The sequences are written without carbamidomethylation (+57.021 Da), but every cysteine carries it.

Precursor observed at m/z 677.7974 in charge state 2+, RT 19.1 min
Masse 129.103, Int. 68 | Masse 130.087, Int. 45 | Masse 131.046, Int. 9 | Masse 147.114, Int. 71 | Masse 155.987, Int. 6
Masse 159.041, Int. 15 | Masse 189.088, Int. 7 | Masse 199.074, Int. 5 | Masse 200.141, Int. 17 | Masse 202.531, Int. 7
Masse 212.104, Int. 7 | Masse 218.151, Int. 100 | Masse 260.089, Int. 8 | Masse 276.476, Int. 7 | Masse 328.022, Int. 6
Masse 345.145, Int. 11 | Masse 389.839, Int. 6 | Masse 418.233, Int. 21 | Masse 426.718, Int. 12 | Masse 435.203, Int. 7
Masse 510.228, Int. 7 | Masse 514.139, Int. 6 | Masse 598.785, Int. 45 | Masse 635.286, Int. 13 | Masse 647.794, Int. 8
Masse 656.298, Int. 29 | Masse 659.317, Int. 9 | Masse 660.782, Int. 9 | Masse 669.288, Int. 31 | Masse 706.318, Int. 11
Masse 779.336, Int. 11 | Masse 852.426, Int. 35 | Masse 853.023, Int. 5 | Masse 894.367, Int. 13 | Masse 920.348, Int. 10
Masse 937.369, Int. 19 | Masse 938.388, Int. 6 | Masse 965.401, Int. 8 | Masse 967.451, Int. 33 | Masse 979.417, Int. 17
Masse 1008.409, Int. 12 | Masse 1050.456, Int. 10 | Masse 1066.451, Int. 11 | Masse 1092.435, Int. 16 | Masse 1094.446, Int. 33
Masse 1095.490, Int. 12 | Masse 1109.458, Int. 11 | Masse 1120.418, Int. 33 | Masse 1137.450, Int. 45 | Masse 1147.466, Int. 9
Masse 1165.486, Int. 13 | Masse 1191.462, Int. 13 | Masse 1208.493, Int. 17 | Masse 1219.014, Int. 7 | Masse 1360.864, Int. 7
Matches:
1. (carb)-DTQDYRDAEAK: 90%
Elemental formula: C54H83N17O24
Calculated mass: 1353.5797 Da
Mass error: +0.4 ppm
Share of listed intensity explained: 68%
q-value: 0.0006
Protein: Ataxin-2-like protein (LOC113495904, A0A7E5VQT9)
Position in protein: 211-221
Species: Trichoplusia ni
Measured neutral mass: 1353.580 Da
Ion assignments:
Masse 129.103, Int. 68 "y1-H2O" | Masse 130.087, Int. 45 "y1-NH3" | Masse 131.046, Int. 9 "a1" | Masse 147.114, Int. 71 "y1" | Masse 155.987, Int. 6 "?"
Masse 159.041, Int. 15 "b1" | Masse 189.088, Int. 7 "?" | Masse 199.074, Int. 5 "?" | Masse 200.141, Int. 17 "y2-H2O" | Masse 202.531, Int. 7 "?"
Masse 212.104, Int. 7 "?" | Masse 218.151, Int. 100 "y2" | Masse 260.089, Int. 8 "b2" | Masse 276.476, Int. 7 "?" | Masse 328.022, Int. 6 "?"
Masse 345.145, Int. 11 "internal-TQD" | Masse 389.839, Int. 6 "?" | Masse 418.233, Int. 21 "y4" | Masse 426.718, Int. 12 "y7(2+)" | Masse 435.203, Int. 7 "internal-DYR"
Masse 510.228, Int. 7 "?" | Masse 514.139, Int. 6 "?" | Masse 598.785, Int. 45 "y10(2+)" | Masse 635.286, Int. 13 "?" | Masse 647.794, Int. 8 "?"
Masse 656.298, Int. 29 "?" | Masse 659.317, Int. 9 "?" | Masse 660.782, Int. 9 "?" | Masse 669.288, Int. 31 "p-NH3(2+)" | Masse 706.318, Int. 11 "?"
Masse 779.336, Int. 11 "?" | Masse 852.426, Int. 35 "y7" | Masse 853.023, Int. 5 "?" | Masse 894.367, Int. 13 "?" | Masse 920.348, Int. 10 "b7-NH3"
Masse 937.369, Int. 19 "b7" | Masse 938.388, Int. 6 "?" | Masse 965.401, Int. 8 "?" | Masse 967.451, Int. 33 "y8" | Masse 979.417, Int. 17 "?"
Masse 1008.409, Int. 12 "b8" | Masse 1050.456, Int. 10 "?" | Masse 1066.451, Int. 11 "?" | Masse 1092.435, Int. 16 "?" | Masse 1094.446, Int. 33 "?"
Masse 1095.490, Int. 12 "?" | Masse 1109.458, Int. 11 "a9" | Masse 1120.418, Int. 33 "b9-NH3" | Masse 1137.450, Int. 45 "b9" | Masse 1147.466, Int. 9 "?"
Masse 1165.486, Int. 13 "?" | Masse 1191.462, Int. 13 "b10-NH3" | Masse 1208.493, Int. 17 "b10" | Masse 1219.014, Int. 7 "?" | Masse 1360.864, Int. 7 "?"

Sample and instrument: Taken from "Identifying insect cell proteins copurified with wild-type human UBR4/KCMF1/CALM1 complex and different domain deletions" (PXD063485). Biological source: Trichoplusia ni. Proteolysis was carried out with trypsin. For these measurements the instrument was Orbitrap Exploris 480 and fragmentation was done by HCD.